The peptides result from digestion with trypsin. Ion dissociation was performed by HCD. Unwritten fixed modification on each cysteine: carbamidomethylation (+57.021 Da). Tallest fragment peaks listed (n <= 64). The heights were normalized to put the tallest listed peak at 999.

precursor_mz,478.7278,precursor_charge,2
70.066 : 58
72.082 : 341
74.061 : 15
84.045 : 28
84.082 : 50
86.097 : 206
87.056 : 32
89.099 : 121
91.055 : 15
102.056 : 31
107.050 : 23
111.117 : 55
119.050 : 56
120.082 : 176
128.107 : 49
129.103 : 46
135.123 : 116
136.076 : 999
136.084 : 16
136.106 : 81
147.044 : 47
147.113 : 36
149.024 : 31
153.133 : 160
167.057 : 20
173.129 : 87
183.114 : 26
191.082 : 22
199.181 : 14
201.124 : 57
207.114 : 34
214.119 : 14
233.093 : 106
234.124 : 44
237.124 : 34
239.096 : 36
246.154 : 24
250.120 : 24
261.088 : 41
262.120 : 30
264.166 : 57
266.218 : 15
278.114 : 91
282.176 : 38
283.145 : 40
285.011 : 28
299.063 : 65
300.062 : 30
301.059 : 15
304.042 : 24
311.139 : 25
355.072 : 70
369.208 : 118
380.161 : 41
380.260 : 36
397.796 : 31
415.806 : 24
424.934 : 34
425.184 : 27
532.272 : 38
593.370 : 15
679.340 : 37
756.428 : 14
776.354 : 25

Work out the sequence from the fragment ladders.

In neutral form, the 2+ precursor at m/z 478.7278 has a mass of 955.441 Da.

y fragments, read from the C-terminus, starting with one water and one proton (19.018):
y1 153.133: +134.115 = K(+6.02)
y2 282.176: +129.043 = E
y3 369.208: +87.032 = S
y4 532.272: +163.064 = Y
y5 679.340: +147.068 = F
Last y -> MH+ (whole peptide): 277.11 = possibly N + Y (order not shown)

b ions read from the N-terminal end; the starting point is a proton (1.007):
b2 278.114: +277.107 = possibly N + Y (order not shown)
b3 425.184: +147.070 = F

Result: [277.107 Da]FYSEK(+6.02), incomplete where a mass is shown.

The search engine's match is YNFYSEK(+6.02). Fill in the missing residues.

YN accounts for the 277.107 gap (calc. 277.106).
The peptide's calculated mass is 955.438 Da.

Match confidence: high
Explained peaks: 136.076 [imm Y], 120.082 [imm F], 153.133 [y1], 369.208 [y3], 135.123 [y1-H2O], 278.114 [b2], 136.106 [y1-NH3], 264.166 [y2-H2O], 234.124 [int. NF-CO], 261.088 [b2-NH3], 283.145 [int. FY-CO], 282.176 [y2], 532.272 [y4], 679.340 [y5], 87.056 [imm N], 102.056 [imm E], 262.120 [int. NF], 84.045 [imm E-H2O], 425.184 [b3], 311.139 [int. FY], 776.354 [y6-NH3], 250.120 [a2]